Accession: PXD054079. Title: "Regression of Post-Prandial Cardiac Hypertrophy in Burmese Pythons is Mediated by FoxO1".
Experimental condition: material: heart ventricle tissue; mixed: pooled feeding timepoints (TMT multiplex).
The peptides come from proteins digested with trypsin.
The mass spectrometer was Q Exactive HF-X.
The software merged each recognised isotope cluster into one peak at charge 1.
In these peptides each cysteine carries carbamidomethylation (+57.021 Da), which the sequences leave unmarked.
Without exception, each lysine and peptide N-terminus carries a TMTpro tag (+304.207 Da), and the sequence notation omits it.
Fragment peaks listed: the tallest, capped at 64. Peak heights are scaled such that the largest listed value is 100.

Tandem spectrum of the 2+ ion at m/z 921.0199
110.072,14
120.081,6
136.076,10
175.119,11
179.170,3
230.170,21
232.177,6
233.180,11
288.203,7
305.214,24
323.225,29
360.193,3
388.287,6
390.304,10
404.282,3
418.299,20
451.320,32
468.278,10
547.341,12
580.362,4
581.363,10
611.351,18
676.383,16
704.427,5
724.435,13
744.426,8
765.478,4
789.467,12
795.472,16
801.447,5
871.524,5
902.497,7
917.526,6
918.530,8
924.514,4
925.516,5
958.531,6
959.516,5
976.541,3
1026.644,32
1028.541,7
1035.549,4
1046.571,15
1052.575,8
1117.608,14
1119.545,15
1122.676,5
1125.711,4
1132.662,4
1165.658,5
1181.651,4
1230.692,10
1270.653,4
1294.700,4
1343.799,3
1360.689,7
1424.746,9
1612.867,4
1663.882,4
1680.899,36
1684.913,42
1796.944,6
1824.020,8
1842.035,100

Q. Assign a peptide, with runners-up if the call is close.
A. IEELQEALCK (99%)

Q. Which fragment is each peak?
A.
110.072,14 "none"
120.081,6 "none"
136.076,10 "none"
175.119,11 "none"
179.170,3 "none"
230.170,21 "none"
232.177,6 "none"
233.180,11 "none"
288.203,7 "none"
305.214,24 "tag ion"
323.225,29 "none"
360.193,3 "none"
388.287,6 "none"
390.304,10 "a1"
404.282,3 "none"
418.299,20 "b1"
451.320,32 "y1"
468.278,10 "none"
547.341,12 "b2"
580.362,4 "none"
581.363,10 "none"
611.351,18 "y2"
676.383,16 "b3"
704.427,5 "none"
724.435,13 "y3"
744.426,8 "none"
765.478,4 "none"
789.467,12 "b4"
795.472,16 "y4"
801.447,5 "none"
871.524,5 "none"
902.497,7 "none"
917.526,6 "b5"
918.530,8 "none"
924.514,4 "y5"
925.516,5 "none"
958.531,6 "none"
959.516,5 "none"
976.541,3 "none"
1026.644,32 "none"
1028.541,7 "none"
1035.549,4 "y6-NH3"
1046.571,15 "b6"
1052.575,8 "y6"
1117.608,14 "b7"
1119.545,15 "none"
1122.676,5 "none"
1125.711,4 "none"
1132.662,4 "none"
1165.658,5 "y7"
1181.651,4 "none"
1230.692,10 "b8"
1270.653,4 "none"
1294.700,4 "y8"
1343.799,3 "none"
1360.689,7 "none"
1424.746,9 "none"
1612.867,4 "none"
1663.882,4 "none"
1680.899,36 "none"
1684.913,42 "none"
1796.944,6 "none"
1824.020,8 "none"
1842.035,100 "none"